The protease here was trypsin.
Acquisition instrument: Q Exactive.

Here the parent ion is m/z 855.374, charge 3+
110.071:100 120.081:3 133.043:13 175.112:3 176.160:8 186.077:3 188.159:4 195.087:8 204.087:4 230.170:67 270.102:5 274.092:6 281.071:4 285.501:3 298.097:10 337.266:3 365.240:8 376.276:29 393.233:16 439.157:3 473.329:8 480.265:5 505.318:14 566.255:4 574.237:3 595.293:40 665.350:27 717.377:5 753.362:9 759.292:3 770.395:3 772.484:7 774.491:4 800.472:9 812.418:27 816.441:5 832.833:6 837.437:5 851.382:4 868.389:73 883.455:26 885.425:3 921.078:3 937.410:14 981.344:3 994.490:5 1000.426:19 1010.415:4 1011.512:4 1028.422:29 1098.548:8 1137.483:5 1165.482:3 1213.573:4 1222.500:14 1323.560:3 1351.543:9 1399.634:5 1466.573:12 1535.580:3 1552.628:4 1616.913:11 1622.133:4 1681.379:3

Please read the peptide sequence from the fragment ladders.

For precursor m/z 855.374 and charge 3+: neutral mass 2563.100 Da.

y series, C-terminal end first, starting from the mass of water plus a proton (19.018):
y1 376.276: +357.258 = K(+229.16)
y2 505.318: +129.042 = E
y3 665.350: +160.032 = C(+57.02)
y4 812.418: +147.068 = F
y5 883.455: +71.037 = A
y6 1011.512: +128.057 = Q
y7 1098.548: +87.036 = S
y8 1213.573: +115.025 = D
y? 1399.634: +186.061 = maybe W, or A + D, or E + G; order not shown
From the final y ion to the full peptide (MH+): 1164.47 = a gap of unknown composition

b-ion ladder, read starting at the N-terminus, from a single proton (1.007):
b1 393.233: +392.226 = Y with the terminal +229.16
b2 480.265: +87.032 = S
b3 595.293: +115.028 = D
b5 753.362: +158.069 = maybe A + S, or G + T; order not shown
b6 868.389: +115.027 = D
b7 1028.422: +160.033 = C(+57.02)
b8 1165.482: +137.060 = H
b9 1222.500: +57.018 = G
b10 1351.543: +129.043 = E
b11 1466.573: +115.030 = D

Result: [TMT6plex]-YSD[158.069]DC[Carbamidomethyl]HGEDSQAFC[Carbamidomethyl]EK[TMT6plex], incomplete where a mass is shown.

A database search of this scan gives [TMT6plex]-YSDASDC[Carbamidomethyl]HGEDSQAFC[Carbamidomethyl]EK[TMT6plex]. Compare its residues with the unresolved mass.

158.069 Da is AS, whose residues add up to 158.069.
The whole peptide comes to 2563.100 Da, against 2563.100 measured.

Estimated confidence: very high, 99%
Ion assignments:
  110.071 imm(H)
  120.081 imm(F)
  133.043 imm(C(cam))
  195.087 internal HG
  230.170 cleaved tag
  270.102 internal C[Carbamidomethyl]H-CO
  298.097 internal C[Carbamidomethyl]H
  365.240 a(1)
  376.276 y(1)
  393.233 b(1)
  439.157 internal HGED
  480.265 b(2)
  505.318 y(2)
  574.237 b(8)-H2O^2
  595.293 b(3)
  665.350 y(3)
  753.362 b(5)
  812.418 y(4)
  868.389 b(6)
  883.455 y(5)
  994.490 y(6)-NH3
  1000.426 a(7)
  1010.415 b(7)-H2O
  1011.512 y(6)
  1028.422 b(7)
  1098.548 y(7)
  1137.483 a(8)
  1165.482 b(8)
  1213.573 y(8)
  1222.500 b(9)
  1351.543 b(10)
  1399.634 y(10)
  1466.573 b(11)
  1535.580 b(12)-H2O